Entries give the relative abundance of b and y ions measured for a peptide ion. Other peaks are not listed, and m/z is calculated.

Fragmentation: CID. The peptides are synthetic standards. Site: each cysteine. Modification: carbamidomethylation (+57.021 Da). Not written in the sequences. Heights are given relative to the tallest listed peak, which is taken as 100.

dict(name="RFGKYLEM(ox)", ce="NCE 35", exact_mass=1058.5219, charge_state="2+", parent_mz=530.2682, mz_values=[166.053,245.150,295.096,304.177,350.173,361.198,383.224,408.180,447.745,489.293,571.243,652.357,699.338,756.360,765.441,894.483,903.428], intensity_values=[25,1,11,4,1,3,13,13,49,100,11,26,2,3,67,71,9], assignment=["y1+","b4++","y2+","b2+","y5++","b3+","b6++","y3+","b7++","b4+","y4+","b5+","y5+","y6+","b6+","b7+","y7+"])

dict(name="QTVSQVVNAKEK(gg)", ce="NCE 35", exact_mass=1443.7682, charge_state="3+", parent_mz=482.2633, mz_values=[230.114,261.156,295.169,352.190,390.198,401.725,416.214,451.259,515.288,518.293,528.296,544.273,558.804,589.330,592.817,608.338,643.341,658.862,703.373,742.409,802.442], intensity_values=[1,5,5,26,4,44,1,35,6,16,2,9,24,20,5,13,36,1,100,3,10], assignment=["b2+","y1+","y4++","y5++","y2+","y6++","b4+","y7++","y8++","y3+","b10++","b5+","y9++","y4+","b11++","y10++","b6+","y11++","y5+","b7+","y6+"])

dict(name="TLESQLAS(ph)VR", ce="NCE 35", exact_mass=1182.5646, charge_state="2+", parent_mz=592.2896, mz_values=[175.119,215.139,274.187,344.182,377.186,420.702,431.214,441.186,485.224,512.223,541.766,559.272,625.307,672.356,743.393,753.365,840.398,910.392,969.440,1009.460], intensity_values=[10,35,19,23,2,1,13,100,25,66,10,26,44,38,46,6,68,1,72,10], assignment=["y1+","b2+","y2+","b3+","y6++","y7++","b4+","y3+","y8++","y4+","y9++","b5+","y5+","b6+","b7+","y6+","y7+","b8+","y8+","b9+"])

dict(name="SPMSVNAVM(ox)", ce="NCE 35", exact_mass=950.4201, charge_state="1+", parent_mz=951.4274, mz_values=[316.133,336.159,403.165,450.202,502.233,549.270,616.276,636.302,687.313,767.343,786.381,864.395], intensity_values=[9,1,2,14,5,5,13,10,32,7,100,3], assignment=["b3+","y3+","b4+","y4+","b5+","y5+","b6+","y6+","b7+","y7+","b8+","y8+"])

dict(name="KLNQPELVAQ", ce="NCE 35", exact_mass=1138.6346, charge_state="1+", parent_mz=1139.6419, mz_values=[484.288,581.341,656.361,710.383,784.420,823.467,898.463,922.536,993.573,1011.547], intensity_values=[4,1,13,10,2,19,2,100,74,5], assignment=["b4+","b5+","y6+","b6+","y7+","b7+","y8+","b8+","b9+","y9+"])

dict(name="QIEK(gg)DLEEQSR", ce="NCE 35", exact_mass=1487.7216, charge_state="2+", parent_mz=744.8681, mz_values=[242.150,262.151,371.193,390.210,485.746,519.252,559.775,613.330,614.296,624.297,648.295,680.839,728.357,761.379,841.441,876.406,970.484,1099.527,1118.544,1227.585,1247.586,1314.617], intensity_values=[2,30,6,48,2,100,59,7,4,44,74,16,20,62,7,95,17,10,20,8,22,6], assignment=["b2+","y2+","b3+","y3+","b7++","y4+","y8++","b4+","b9++","y9++","y5+","y10++","b5+","y6+","b6+","y7+","b7+","b8+","y8+","b9+","y9+","b10+"])

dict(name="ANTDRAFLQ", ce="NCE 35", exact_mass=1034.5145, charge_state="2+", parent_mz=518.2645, mz_values=[147.076,186.087,260.160,287.135,402.162,407.229,425.725,445.230,478.266,482.746,558.263,629.300,634.367,749.394,776.369,850.442,889.453], intensity_values=[5,5,31,2,2,9,3,6,5,3,5,13,4,8,56,18,100], assignment=["y1+","b2+","y2+","b3+","b4+","y3+","y7++","b8++","y4+","y8++","b5+","b6+","y5+","y6+","b7+","y7+","b8+"])

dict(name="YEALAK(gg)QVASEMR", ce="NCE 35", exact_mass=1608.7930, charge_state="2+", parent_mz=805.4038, mz_values=[293.113,306.159,346.673,364.150,435.202,477.234,522.234,531.772,544.790,548.271,567.290,588.306,593.271,623.832,659.351,692.340,718.348,723.872,790.409,820.398,918.468,1017.536,1062.536,1088.573,1133.573,1175.605,1246.657,1304.648,1317.694,1435.689], intensity_values=[21,33,1,35,23,7,87,12,1,9,15,1,100,31,74,56,2,5,36,88,17,42,78,46,87,10,16,14,10,12], assignment=["b2+","y2+","y6++","b3+","y3+","b4+","y4+","y8++","b9++","b5+","y9++","b10++","y5+","y10++","y11++","y6+","b12++","y12++","b6+","y7+","b7+","b8+","y8+","b9+","y9+","b10+","y10+","b11+","y11+","b12+"])

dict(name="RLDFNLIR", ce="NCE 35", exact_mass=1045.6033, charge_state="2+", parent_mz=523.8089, mz_values=[175.119,270.192,288.203,385.219,401.287,515.330,532.288,646.331,662.398,759.415,777.425,872.499,890.509], intensity_values=[15,4,3,52,2,100,2,11,59,23,11,29,11], assignment=["y1+","b2+","y2+","b3+","y3+","y4+","b4+","b5+","y5+","b6+","y6+","b7+","y7+"])